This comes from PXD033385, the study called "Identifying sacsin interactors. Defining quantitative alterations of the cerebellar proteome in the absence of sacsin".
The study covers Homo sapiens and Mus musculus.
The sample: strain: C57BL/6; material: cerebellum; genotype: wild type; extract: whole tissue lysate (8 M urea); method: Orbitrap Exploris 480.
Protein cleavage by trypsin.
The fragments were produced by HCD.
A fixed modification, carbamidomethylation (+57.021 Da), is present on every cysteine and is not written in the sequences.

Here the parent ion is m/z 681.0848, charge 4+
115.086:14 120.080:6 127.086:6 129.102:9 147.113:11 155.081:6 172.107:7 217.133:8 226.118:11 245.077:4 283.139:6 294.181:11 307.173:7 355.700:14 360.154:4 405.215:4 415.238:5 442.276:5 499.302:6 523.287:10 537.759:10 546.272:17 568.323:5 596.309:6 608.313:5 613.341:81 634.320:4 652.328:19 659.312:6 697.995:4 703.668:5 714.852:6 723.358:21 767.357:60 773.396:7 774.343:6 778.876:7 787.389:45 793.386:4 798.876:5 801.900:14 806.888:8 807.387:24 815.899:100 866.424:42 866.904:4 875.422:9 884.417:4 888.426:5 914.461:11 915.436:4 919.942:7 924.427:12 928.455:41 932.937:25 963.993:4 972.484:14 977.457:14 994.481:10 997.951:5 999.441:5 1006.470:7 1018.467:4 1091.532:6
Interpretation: SRVVGNPFDSRTEQGPQVDETQFK, probability 0.99
Modifications: none | Calculated mass: 2720.3154 Da | Precursor mass error: -2.0 ppm | Intensity explained: 86% | From protein: Aldehyde dehydrogenase, mitochondrial (Aldh2, P47738) | Residues: 347-370 | Measured neutral mass: 2720.310 Da
Marked peaks:
115.086 14 ?
120.080 6 imm(F)
127.086 6 int(GP-CO)
129.102 9 y1-H2O
147.113 11 y1
155.081 6 int(GP)
172.107 7 b3^2
217.133 8 ?
226.118 11 int(PQ)
245.077 4 int(DE)
283.139 6 int(QGP)
294.181 11 y2
307.173 7 b6^2
355.700 14 b7^2
360.154 4 int(PFD)
405.215 4 y3-NH3
415.238 5 ?
442.276 5 b4
499.302 6 b5
523.287 10 y4
537.759 10 y9-NH3^2
546.272 17 y9^2
568.323 5 ?
596.309 6 b6-NH3
608.313 5 b11^2
613.341 81 b6
634.320 4 y5-H2O
652.328 19 y5
659.312 6 ?
697.995 4 ?
703.668 5 y18^3
714.852 6 b13-NH3^2
723.358 21 b13^2
767.357 60 y6
773.396 7 ?
774.343 6 ?
778.876 7 b14-NH3^2
787.389 45 b14^2
793.386 4 ?
798.876 5 ?
801.900 14 ?
806.888 8 b15-H2O^2
807.387 24 b15-NH3^2
815.899 100 b15^2
866.424 42 y7
866.904 4 y15-NH3^2
875.422 9 y15^2
884.417 4 ?
888.426 5 ?
914.461 11 ?
915.436 4 ?
919.942 7 b17-NH3^2
924.427 12 y16-NH3^2
928.455 41 b17^2
932.937 25 y16^2
963.993 4 ?
972.484 14 b9
977.457 14 y8-NH3
994.481 10 y8
997.951 5 y17-NH3^2
999.441 5 ?
1006.470 7 y17^2
1018.467 4 ?
1091.532 6 y9